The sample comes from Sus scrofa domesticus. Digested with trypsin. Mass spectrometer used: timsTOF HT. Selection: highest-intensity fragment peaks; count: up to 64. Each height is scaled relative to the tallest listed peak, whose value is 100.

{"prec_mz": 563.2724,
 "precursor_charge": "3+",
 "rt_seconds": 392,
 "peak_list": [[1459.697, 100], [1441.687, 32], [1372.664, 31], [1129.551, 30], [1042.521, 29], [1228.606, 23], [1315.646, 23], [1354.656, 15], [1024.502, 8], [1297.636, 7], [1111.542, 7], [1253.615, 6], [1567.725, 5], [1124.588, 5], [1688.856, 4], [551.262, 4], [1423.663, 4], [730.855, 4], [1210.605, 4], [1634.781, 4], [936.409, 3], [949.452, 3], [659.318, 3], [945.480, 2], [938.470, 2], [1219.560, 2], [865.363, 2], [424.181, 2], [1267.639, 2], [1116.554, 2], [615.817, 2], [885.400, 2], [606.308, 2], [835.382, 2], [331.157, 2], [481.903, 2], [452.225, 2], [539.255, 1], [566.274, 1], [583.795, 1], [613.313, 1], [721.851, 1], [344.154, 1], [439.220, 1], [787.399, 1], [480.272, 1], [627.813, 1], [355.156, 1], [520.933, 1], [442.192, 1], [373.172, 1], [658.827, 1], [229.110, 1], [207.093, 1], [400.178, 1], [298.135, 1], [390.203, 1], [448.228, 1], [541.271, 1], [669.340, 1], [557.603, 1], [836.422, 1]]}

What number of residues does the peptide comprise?
The peptide has 17 residues.

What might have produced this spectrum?
1. EVSGSVSPGTKSEVHTS 0.99

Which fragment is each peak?
344.154 [y3], 787.399 [y7], 945.480 [y9], 1042.521 [y10], 1129.551 [y11], 1228.606 [y12], 1315.646 [y13], 1372.664 [y14], 1459.697 [y15], 373.172 [b4], 1116.554 [b12], 1024.502 [y10-H2O], 1111.542 [y11-H2O], 1210.605 [y12-H2O], 606.308 [y12-NH3 2+], 1297.636 [y13-H2O], 1354.656 [y14-H2O], 1441.687 [y15-H2O], 721.851 [y15-NH3 2+], 298.135 [b3-H2O], 355.156 [b4-H2O], 442.192 [b5-H2O], 541.271 [b6-H2O], 557.603 [precursor-NH3 3+]

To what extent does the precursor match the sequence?
-6.3 ppm, based on a calculated m/z of 563.2760.

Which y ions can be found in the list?
y3, y7, y9, y10, y11, y12, y13, y14 and y15.